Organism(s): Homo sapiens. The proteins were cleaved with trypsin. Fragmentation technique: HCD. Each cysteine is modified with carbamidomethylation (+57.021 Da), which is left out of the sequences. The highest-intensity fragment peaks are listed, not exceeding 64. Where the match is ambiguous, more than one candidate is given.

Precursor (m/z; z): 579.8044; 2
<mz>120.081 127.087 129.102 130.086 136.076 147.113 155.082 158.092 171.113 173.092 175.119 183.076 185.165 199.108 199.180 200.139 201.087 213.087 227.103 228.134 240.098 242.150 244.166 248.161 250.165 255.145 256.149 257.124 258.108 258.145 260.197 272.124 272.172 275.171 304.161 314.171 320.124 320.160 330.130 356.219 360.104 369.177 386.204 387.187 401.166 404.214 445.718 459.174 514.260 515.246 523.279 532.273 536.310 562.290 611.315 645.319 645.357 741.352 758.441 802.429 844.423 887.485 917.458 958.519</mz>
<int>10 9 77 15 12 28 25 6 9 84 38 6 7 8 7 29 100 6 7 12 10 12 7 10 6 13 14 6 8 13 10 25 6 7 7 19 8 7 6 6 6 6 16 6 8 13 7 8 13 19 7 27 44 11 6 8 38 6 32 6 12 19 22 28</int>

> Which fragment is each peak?
y1-H2O = 129.102; y1-NH3 = 130.086; y1 = 147.113; a2 = 173.092; b2-H2O = 183.076; b2 = 201.087; internal LQ = 242.150; internal QQ(+0.98) = 258.108; y2-NH3 = 258.145; b3 = 272.124; y2 = 275.171; internal AEL = 314.171; internal EAE = 330.130; internal ELL = 356.219; y3-H2O = 386.204; y3-NH3 = 387.187; b4 = 401.166; y3 = 404.214; y4-H2O = 514.260; y4-NH3 = 515.246; y4 = 532.273; y5 = 645.357; y6 = 758.441; y7 = 887.485; y8 = 958.519

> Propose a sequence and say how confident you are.
AEAELLQQ(+0.98)QK
Certainty: 0.85
Also possible: AEAELLQQQ(+0.98)K, 0.15

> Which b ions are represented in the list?
b2, b3 and b4.